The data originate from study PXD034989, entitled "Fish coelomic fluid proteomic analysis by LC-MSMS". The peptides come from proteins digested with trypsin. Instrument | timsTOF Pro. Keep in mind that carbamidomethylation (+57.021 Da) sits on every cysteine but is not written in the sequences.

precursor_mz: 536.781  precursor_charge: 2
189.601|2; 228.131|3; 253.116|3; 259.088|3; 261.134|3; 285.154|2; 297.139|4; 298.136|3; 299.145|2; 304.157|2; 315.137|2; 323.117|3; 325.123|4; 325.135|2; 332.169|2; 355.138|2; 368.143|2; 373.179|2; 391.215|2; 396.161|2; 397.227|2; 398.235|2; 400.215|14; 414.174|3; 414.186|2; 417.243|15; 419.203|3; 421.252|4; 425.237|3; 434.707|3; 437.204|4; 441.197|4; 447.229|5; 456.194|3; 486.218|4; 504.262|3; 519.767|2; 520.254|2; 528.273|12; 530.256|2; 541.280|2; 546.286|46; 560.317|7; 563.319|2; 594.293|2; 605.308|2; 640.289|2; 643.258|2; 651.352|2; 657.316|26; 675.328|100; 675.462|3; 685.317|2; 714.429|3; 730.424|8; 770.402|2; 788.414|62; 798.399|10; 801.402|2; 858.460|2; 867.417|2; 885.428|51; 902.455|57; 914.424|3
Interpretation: GLNLEELER (secure)
Molecular formula: C45H77N13O17; Calculated monoisotopic mass: 1071.5560 Da; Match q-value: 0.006; Protein: Serpin family A member 10 (serpina10b, A0A8C9YVY0); Measured neutral mass: 1071.547 Da
Fragment matches:
internal LN	228.131
b3	285.154
y2	304.157
b4	398.235
y3-NH3	400.215
y3	417.243
internal NLEE	486.218
prec-NH3 2+	528.273
y4	546.286
y5-H2O	657.316
y5	675.328
y6-H2O	770.402
y6	788.414
y7-NH3	885.428
y7	902.455